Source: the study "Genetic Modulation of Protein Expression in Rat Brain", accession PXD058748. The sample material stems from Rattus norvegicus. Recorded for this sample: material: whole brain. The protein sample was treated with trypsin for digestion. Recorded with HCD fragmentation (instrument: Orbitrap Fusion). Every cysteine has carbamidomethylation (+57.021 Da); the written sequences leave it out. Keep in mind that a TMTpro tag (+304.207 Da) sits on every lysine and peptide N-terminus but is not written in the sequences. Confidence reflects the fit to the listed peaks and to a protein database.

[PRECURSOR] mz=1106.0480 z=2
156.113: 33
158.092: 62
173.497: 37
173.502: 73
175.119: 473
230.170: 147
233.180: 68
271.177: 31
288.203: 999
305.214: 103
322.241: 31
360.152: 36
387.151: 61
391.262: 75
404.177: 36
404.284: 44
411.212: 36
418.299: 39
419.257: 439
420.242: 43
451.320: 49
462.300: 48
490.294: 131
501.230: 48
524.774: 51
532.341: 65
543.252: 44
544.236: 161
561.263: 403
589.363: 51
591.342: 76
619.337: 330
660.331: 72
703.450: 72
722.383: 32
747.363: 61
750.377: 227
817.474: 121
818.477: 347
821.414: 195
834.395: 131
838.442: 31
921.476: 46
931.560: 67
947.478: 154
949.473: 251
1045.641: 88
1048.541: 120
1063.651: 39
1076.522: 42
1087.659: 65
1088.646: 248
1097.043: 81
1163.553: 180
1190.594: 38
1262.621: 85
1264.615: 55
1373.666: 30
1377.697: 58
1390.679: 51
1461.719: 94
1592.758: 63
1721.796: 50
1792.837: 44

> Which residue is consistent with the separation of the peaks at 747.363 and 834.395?
Gap 87.032: serine (S), residue mass 87.032.

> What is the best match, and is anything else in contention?
NAEMAQVSEISSVPSSDR - 99%

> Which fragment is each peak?
175.119 (y1), 419.257 (b1), 561.263 (y5), 619.337 (b3), 949.473 (b6), 750.377 (b4), 821.414 (b5), 1163.553 (y11), 544.236 (y5-NH3), 947.478 (y9), 490.294 (b2), 834.395 (y8), 1048.541 (b7), 305.214 (intact tag), 1461.719 (y14), 1262.621 (y12), 1097.043 (parent-H2O²⁺), 591.342 (a3), 391.262 (a1), 660.331 (y6), 1592.758 (y15), 158.092 (y1-NH3), 387.151 (internal PSSD), 747.363 (y7), 1377.697 (b10), 1264.615 (b9), 1390.679 (y13), 1721.796 (y16), 462.300 (a2), 921.476 (a6), 1792.837 (y17), 543.252 (y5-H2O), 1076.522 (y10), 360.152 (y3-NH3), 722.383 (a4), 1373.666 (y13-NH3)